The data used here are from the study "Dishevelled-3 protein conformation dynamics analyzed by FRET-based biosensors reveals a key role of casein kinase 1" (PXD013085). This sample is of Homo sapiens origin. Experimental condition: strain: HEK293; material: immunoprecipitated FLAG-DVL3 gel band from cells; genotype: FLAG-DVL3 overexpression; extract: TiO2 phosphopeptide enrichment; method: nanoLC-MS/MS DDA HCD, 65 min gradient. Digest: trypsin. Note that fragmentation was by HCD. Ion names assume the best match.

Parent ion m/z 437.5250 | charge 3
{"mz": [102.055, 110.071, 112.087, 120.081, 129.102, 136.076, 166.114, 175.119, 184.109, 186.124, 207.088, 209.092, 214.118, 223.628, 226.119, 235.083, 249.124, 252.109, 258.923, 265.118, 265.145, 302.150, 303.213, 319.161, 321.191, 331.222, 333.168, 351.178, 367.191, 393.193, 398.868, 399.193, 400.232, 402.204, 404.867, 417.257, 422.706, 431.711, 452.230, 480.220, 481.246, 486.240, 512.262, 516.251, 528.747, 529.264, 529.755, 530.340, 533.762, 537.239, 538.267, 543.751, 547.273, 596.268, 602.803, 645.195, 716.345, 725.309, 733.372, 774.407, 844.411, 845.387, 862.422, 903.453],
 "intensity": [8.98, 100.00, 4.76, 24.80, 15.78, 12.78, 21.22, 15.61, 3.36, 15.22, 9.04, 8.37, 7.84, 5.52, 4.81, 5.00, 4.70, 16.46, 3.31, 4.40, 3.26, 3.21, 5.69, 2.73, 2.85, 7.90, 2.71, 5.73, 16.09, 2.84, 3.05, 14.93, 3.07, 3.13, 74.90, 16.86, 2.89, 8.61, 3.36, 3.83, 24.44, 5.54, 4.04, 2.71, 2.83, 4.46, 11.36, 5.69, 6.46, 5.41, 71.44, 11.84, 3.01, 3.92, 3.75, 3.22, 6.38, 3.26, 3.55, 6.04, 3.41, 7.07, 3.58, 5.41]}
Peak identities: 175.12 y1, 331.22 y2, 166.11 y2^2+, 223.63 y3^2+, 252.11 b2, 351.18 b3, 480.22 b4, 537.24 b5, 265.15 y4-H3PO4^2+, 733.37 y6-H3PO4, 367.19 y6-H3PO4^2+, 862.42 y7-H3PO4, 431.71 y7-H3PO4^2+, 481.25 y8-H3PO4^2+, 538.27 y9-H3PO4^2+, 235.08 b2-NH3, 333.17 b3-H2O, 404.87 prec-H3PO4^3+, 186.12 int. NV-CO, 214.12 int. NV, 102.06 imm E, 110.07 imm H, 112.09 imm R-NH3, 120.08 imm F
Sequence: HNVEGFT[Phospho]DRR
Assignment confidence: very strong
Modifications: phosphorylation on T7
Chemical formula: C51H80N19O20P
Calculated mass: 1309.5565 Da
Precursor mass error: -2.5 ppm
Intensity explained: 66%
Backbone bonds with an ion: 7 of 9
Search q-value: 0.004
Precursor neutral mass: 1309.553 Da
Specificity: one end was not made by the enzyme